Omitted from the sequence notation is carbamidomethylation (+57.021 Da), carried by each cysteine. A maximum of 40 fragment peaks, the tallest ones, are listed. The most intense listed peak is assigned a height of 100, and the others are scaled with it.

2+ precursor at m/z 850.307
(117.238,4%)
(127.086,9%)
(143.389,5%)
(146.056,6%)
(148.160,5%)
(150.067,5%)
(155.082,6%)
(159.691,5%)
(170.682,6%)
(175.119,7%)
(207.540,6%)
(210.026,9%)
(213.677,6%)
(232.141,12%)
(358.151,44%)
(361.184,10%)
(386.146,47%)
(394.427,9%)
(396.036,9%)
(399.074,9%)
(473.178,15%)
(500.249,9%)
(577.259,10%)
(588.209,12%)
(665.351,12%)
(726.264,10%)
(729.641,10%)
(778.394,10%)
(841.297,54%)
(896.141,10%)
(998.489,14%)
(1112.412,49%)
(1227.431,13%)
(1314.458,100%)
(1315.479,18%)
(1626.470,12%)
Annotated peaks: y1 +R 175.119; y2 +G 232.141; y3 +E 361.184; y5 +SE 577.259; y9 1112.412; y10 +D 1227.431; y11 +S 1314.458; y12^2+ +H 726.264; b3 +(+27.99)-YGH 386.146; b4 +S 473.178; b5 +D 588.209; a3 358.151; p-H2O^2+ 841.297
Proposed peptides:
#1 (+27.99)-YGHSDCCSQSEEGR, 90%
PTMs: formylation on the N-terminus
Chemical formula: C64H94N22O29S2
Calculated monoisotopic mass: 1698.5998 Da
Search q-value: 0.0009
Organism: Homo sapiens
Residues the ladder does not order: Y1-G2, C6-Q9, S10-E11

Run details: Taxon: Homo sapiens. Conditions of this sample: material: urine; time: within 72 hours of birth; extract: MStern Blotting tryptic digest. Digestion protease: trypsin. Data were collected with HCD fragmentation on Q Exactive.